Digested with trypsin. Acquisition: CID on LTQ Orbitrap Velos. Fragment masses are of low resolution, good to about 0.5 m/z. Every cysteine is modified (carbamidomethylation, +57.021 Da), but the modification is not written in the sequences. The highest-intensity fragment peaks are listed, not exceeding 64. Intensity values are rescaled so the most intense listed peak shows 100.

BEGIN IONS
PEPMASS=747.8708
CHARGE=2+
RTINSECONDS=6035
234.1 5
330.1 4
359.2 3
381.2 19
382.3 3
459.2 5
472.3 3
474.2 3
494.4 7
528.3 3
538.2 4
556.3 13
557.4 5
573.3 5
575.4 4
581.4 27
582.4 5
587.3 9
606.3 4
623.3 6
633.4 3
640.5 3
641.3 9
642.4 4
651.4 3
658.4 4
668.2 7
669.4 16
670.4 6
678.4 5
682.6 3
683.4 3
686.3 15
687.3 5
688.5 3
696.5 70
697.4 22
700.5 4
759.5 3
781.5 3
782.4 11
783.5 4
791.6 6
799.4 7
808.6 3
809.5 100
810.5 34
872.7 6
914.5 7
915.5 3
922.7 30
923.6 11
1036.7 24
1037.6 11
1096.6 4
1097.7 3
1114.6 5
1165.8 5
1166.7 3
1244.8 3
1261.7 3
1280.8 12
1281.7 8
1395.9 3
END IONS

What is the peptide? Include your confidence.
VDDENLLDSIFSK (firm, 99%)

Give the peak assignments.
234.1: y2; 330.1: b3; 381.2: y3; 382.3: y3 13C; 459.2: b4; 494.4: y4; 556.3: b5-NH3; 557.4: b5-NH3 13C; 573.3: b5; 581.4: y5; 582.4: y5 13C; 658.4: a6; 669.4: b6-NH3; 670.4: b6-NH3 13C; 678.4: y6-H2O; 686.3: b6; 687.3: b6 13C; 696.5: y6; 697.4: y6 13C; 781.5: b7-H2O; 782.4: b7-NH3; 783.5: b7-NH3 13C; 791.6: y7-H2O; 799.4: b7; 809.5: y7; 810.5: y7 13C; 914.5: b8; 915.5: b8 13C; 922.7: y8; 923.6: y8 13C; 1036.7: y9; 1037.6: y9 13C; 1096.6: b10-H2O; 1114.6: b10; 1165.8: y10; 1166.7: y10 13C; 1244.8: b11-NH3; 1261.7: b11; 1280.8: y11; 1281.7: y11 13C

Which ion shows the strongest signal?
The ion observed at m/z 809.5 is y7. It represents the last 7 residues (LDSIFSK), charge 1+.

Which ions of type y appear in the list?
y2, y3, y4, y5, y6, y7, y8, y9, y10 and y11.